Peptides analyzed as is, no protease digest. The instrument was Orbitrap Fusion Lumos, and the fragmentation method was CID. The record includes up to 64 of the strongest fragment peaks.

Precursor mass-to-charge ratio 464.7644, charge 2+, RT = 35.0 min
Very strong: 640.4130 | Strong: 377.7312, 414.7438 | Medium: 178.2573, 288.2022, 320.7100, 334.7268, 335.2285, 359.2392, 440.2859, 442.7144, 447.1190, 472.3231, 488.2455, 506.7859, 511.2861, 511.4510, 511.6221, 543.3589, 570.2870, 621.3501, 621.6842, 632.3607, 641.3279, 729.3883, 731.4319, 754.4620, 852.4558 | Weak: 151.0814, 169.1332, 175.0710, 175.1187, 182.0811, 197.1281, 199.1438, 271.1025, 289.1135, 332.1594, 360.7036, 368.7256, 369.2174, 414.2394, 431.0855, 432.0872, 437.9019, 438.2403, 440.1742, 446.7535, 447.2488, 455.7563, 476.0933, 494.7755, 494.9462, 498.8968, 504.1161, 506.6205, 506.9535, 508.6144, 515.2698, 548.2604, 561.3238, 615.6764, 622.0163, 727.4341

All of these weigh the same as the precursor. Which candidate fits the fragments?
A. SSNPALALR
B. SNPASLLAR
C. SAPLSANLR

A: SSNPALALR.

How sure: 99%
Fragment annotation:
m/z 640.4130: y6
m/z 377.7312: y7++
m/z 754.4620: y7
m/z 359.2392: y3
m/z 288.2022: y2
m/z 472.3231: y4
m/z 570.2870: b6
m/z 320.7100: y6++
m/z 543.3589: y5
m/z 641.3279: b7
m/z 289.1135: b3
m/z 369.2174: y7-NH3++
m/z 175.1187: y1
m/z 455.7563: prec-H2O++
m/z 175.0710: b2
m/z 440.1742: b5-NH3
m/z 271.1025: b3-H2O